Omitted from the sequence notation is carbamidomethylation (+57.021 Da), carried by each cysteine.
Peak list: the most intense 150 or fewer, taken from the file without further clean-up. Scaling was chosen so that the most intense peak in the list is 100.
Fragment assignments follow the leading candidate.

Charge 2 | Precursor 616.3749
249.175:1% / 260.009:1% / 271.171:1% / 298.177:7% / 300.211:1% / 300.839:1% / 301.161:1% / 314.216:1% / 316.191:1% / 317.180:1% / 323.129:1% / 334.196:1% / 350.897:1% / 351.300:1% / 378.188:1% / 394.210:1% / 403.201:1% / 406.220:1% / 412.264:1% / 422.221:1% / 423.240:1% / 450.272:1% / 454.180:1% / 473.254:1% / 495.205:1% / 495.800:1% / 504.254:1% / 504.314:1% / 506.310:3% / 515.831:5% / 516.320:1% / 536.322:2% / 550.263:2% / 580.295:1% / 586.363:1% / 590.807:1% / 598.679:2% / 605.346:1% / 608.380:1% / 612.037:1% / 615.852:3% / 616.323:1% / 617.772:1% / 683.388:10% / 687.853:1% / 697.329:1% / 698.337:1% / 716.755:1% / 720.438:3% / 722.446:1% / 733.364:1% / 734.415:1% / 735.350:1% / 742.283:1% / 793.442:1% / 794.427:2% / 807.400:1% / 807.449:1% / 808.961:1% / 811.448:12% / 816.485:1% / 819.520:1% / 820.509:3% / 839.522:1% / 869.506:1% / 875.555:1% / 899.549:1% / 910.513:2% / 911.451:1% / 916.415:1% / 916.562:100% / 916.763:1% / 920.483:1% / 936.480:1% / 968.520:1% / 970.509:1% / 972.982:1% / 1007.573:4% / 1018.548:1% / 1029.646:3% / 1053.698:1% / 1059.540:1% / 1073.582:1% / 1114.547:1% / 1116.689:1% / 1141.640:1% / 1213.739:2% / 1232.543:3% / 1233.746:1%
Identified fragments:
916.562: y7
298.177: b3-H2O
506.310: y4
720.438: y5
1029.646: y8
819.520: y6
899.549: y7-NH3
450.272: y7-NH3^2+
316.191: b3
839.522: b7
Best hit: TTIPVK(hib)LFAR (prob. 90%)
Modified residues: hydroxyisobutyrylation on K6
Chemical formula: C58H98N14O15
Calculated mass: 1230.7336 Da
Error: +1.3 ppm
Share of listed intensity explained: 57%
From protein: RNA-binding protein Raly (Raly, Q64012)
Position in protein: 160-169
Protein's organism: Mus musculus
Observed mass: 1230.735 Da

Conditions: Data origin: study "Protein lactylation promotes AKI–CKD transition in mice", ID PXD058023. Organism: Mus musculus. The study asks whether protein lactylation drives the transition from acute kidney injury to chronic kidney disease in mice. Severe and moderate ischemic AKI models (35 or 25 min bilateral renal ischemia) were compared, and the lactylome of kidney tissue was profiled over time after injury. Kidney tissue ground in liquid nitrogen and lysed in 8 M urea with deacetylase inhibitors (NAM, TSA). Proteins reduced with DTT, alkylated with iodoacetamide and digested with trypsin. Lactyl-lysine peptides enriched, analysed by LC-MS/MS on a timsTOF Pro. Experimental condition: material: kidney. The digesting enzyme was trypsin. Acquisition instrument: timsTOF Pro. Where isotope peaks gave a fragment's charge, it was converted to its singly charged m/z.